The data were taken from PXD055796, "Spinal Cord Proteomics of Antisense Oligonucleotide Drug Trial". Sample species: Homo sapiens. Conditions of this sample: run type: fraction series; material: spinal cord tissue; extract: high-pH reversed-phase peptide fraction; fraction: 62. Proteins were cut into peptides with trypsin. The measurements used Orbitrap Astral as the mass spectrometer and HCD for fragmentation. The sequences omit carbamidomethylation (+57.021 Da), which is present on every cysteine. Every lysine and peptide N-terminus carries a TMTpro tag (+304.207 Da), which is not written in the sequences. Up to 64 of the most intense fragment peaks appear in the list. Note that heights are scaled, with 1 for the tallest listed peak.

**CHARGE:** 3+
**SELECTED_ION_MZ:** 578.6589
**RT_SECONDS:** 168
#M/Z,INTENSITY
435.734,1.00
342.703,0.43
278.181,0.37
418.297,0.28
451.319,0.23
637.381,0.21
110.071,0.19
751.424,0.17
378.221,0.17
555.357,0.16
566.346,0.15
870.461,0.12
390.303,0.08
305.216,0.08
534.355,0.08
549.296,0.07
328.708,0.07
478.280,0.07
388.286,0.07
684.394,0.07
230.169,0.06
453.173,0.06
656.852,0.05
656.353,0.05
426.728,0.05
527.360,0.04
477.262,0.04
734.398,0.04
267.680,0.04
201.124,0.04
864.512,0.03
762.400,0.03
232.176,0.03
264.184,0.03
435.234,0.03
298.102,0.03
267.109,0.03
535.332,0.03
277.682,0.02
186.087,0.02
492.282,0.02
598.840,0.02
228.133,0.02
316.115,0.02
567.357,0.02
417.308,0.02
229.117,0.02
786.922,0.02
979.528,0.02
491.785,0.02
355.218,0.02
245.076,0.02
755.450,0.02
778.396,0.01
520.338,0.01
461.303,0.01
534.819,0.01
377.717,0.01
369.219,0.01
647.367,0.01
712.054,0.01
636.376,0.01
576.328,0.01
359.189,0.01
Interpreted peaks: 451.319 y1; 566.346 y2; 637.381 y3; 751.424 y4; 864.512 y5; 979.528 y6; 418.297 b1; 555.357 b2; 278.181 b2^2; 684.394 b3; 342.703 b3^2; 378.221 b4^2; 870.461 b5; 435.734 b5^2; 492.282 b6^2; 549.296 b7^2; 734.398 y4-NH3; 369.219 b4-H2O^2; 426.728 b5-H2O^2; 390.303 a1; 527.360 a2; 186.087 int(NA); 201.124 int(DI-CO); 228.133 int(IN); 229.117 int(DI); 267.109 int(HE); 298.102 int(EAD-H2O); 316.115 int(EAD); 453.173 int(HEAD); 110.071 imm H; 305.216 intact tag
Peptide matches:
#1 IHEADINADK	0.99
Formula: C63[13C]14H126N16[15N]4O24
Theoretical neutral mass: 1732.9605 Da
Error: -3.2 ppm
Backbone bonds with an ion: 9 of 9
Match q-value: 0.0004
Residues whose order the peaks leave open: none